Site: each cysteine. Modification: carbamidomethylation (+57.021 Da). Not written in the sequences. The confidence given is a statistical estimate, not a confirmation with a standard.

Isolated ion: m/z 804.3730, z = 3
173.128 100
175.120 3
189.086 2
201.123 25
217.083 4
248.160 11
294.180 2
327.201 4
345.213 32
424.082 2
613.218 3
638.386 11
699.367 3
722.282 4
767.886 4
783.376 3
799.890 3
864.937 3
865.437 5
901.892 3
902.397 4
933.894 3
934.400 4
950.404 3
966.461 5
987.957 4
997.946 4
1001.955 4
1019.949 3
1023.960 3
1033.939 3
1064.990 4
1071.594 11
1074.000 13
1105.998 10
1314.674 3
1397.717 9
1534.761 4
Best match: SLTDSDGHHM[+15.9949]QDNYRPPVPTK
Probability: 90%
Molecular formula: C101H155N31O36S; Precursor error: -0.0 ppm; Share of listed intensity explained: 77%; Backbone bonds with an ion: 8 of 20; Order not fixed by the main ion series: S1-L2, T3-H8, Q11-D12, N13-R15, P16-V18, T20-K21
Fragment ions: 173.128 -> a2 | 189.086 -> int. TD-CO | 201.123 -> b2 | 217.083 -> int. TD | 248.160 -> y2 | 294.180 -> int. PPV | 327.201 -> y3-H2O | 345.213 -> y3 | 638.386 -> y6 | 767.886 -> y13-CH4SO^2+ | 799.890 -> y13^2+ | 950.404 -> b9 | 1071.594 -> y9 | 1074.000 -> y19-CH4SO^2+ | 1105.998 -> y19^2+ | 1314.674 -> y11 | 1397.717 -> y12-CH4SO

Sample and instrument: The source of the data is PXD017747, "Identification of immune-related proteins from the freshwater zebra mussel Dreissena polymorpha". The origin of the sample is Dreissena polymorpha. The enzyme used for digestion was trypsin. Recorded on Q Exactive HF.